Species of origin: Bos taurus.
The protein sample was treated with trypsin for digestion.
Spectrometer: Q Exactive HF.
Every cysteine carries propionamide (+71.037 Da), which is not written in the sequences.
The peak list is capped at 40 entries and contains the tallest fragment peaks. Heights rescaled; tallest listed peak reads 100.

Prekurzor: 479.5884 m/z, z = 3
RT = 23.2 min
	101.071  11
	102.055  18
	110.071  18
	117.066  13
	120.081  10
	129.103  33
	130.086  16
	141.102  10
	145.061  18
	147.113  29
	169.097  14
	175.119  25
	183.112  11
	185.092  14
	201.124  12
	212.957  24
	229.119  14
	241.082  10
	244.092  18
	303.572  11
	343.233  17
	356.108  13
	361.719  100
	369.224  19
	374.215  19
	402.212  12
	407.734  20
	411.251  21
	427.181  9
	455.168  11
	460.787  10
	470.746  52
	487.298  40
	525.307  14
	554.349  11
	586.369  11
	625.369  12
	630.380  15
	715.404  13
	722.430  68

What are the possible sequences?
GSDQEVVPAGKPPR (very strong, 99%)

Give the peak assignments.
m/z 101.07: imm(Q)
m/z 102.06: imm(E)
m/z 117.07: a2
m/z 145.06: b2
m/z 175.12: y1
m/z 361.72: y7 2+
m/z 369.22: y3
m/z 411.25: y8 2+
m/z 460.79: y9 2+
m/z 525.31: y10 2+
m/z 722.43: y7

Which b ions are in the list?
b2.

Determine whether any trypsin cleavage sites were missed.
The peptide contains none.

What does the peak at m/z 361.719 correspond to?
The ion at m/z 361.719 is y7 2+, corresponding to the last 7 residues (PAGKPPR), charge 2+.

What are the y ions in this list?
y1, y3, y7, y8, y9 and y10.